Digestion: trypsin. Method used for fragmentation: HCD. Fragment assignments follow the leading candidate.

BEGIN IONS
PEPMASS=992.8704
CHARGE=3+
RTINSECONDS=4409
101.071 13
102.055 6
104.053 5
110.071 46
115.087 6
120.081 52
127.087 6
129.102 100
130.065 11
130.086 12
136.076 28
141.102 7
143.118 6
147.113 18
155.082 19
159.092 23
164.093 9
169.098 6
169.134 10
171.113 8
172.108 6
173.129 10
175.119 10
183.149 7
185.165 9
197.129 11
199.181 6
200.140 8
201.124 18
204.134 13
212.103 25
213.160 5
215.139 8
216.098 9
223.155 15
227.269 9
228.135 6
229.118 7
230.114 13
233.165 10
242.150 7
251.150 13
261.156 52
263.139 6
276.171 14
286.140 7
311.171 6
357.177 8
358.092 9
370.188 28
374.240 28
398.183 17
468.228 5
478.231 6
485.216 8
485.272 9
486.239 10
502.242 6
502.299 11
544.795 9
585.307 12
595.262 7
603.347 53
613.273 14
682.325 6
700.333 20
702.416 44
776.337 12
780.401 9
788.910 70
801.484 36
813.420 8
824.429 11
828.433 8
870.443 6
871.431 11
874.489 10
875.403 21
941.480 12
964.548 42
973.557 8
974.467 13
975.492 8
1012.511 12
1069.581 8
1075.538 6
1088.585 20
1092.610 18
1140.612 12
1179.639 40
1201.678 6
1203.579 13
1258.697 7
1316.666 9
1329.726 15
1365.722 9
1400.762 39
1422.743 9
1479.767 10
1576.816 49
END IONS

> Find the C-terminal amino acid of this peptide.
Lysine, symbol K.

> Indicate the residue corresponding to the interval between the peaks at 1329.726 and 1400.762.
Taking the difference yields 71.036, in agreement with alanine (A), residue mass 71.037.

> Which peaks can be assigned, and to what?
147.113 -> y1, 204.134 -> y2, 374.240 -> y4, 502.299 -> y5, 603.347 -> y6, 702.416 -> y7, 801.484 -> y8, 964.548 -> y9, 1092.610 -> y10, 1179.639 -> y11, 1365.722 -> y12, 1422.743 -> y13, 1479.767 -> y14, 1576.816 -> y15, 788.910 -> y15++, 824.429 -> y16++, 874.489 -> b8, 973.557 -> b9, 1088.585 -> b10, 544.795 -> b10++, 1201.678 -> b11, 1258.697 -> b12, 1329.726 -> b13, 1400.762 -> b14, 129.102 -> y1-H2O, 130.086 -> y1-NH3, 485.272 -> y5-NH3, 780.401 -> y15-NH3++, 233.165 -> a2, 127.087 -> PG-CO internal, 141.102 -> AP-CO internal, 143.118 -> LG-CO internal, 155.082 -> PG internal, 169.098 -> AP internal, 171.113 -> LG internal, 173.129 -> TV-CO internal, 201.124 -> TV internal, 212.103 -> PGG internal, 216.098 -> SQ internal, 228.135 -> IGG internal, 229.118 -> DL internal, 230.114 -> TQ internal, 242.150 -> QI internal, 263.139 -> YV internal, 276.171 -> FK internal, 286.140 -> DLG internal, 357.177 -> DLGA internal, 398.183 -> PGGW internal, 478.231 -> SQYV internal, 485.216 -> PGGWS internal, 486.239 -> PGMTV internal, 585.307 -> PGMTVV internal, 613.273 -> PGGWSQ internal, 101.071 -> Q immonium, 104.053 -> M immonium, 120.081 -> F immonium, 136.076 -> Y immonium, 159.092 -> W immonium

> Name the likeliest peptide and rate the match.
LFKPGMTVVDLGAAPGGWSQYVVTQIGGK, probability 0.90

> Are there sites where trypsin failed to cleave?
There are none.

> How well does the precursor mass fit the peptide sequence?
That is an error of +10.6 ppm, since the calculated m/z is 992.8599.

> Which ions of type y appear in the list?
y1, y2, y4, y5, y6, y7, y8, y9, y10, y11, y12, y13, y14, y15 and y16.

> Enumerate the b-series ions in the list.
b8, b9, b10, b11, b12, b13 and b14.